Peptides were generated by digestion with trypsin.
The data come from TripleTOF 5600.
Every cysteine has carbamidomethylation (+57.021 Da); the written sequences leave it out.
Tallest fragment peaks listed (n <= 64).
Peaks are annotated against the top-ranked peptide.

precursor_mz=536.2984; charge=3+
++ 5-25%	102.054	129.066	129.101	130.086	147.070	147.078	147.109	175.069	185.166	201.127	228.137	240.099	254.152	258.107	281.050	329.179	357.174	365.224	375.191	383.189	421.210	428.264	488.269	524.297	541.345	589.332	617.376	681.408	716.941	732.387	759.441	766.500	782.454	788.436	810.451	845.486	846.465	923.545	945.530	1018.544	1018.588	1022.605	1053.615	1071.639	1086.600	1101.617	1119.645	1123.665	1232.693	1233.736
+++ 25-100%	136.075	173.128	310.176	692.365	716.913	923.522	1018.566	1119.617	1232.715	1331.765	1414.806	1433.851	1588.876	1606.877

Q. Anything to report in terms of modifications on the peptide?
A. None to report.

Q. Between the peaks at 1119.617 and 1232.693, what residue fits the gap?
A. The gap amounts to 113.076; the matching residue is leucine or isoleucine (L/I) at residue mass 113.084.

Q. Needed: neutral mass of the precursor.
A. The calculation (m/z − 1.00728) × 3 returns 1605.873 Da.

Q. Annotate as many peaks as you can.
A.
mz,ion
310.176,y2 +YK
692.365,y6
1018.566,y9 +GLR
1119.617,y10 +T
1232.693,y11 +L
1331.765,y12 +V
716.913,y13²⁺ +T
175.069,b2 +SS
375.191,b4 +TV
488.269,b5 +L
129.101,y1-H2O
130.086,y1-NH3
421.210,y3-H2O
1101.617,y10-H2O
1414.806,y13-H2O
258.107,b3-H2O
357.174,b4-H2O
147.078,a2
1606.877,p
254.152,int. PGV
383.189,int. PGVE
428.264,int. TGLR
102.054,imm E
136.075,imm Y

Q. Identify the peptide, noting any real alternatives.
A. SSTVLTGLRPGVEYK [high]

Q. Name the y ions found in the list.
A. y2, y6, y9, y10, y11, y12 and y13.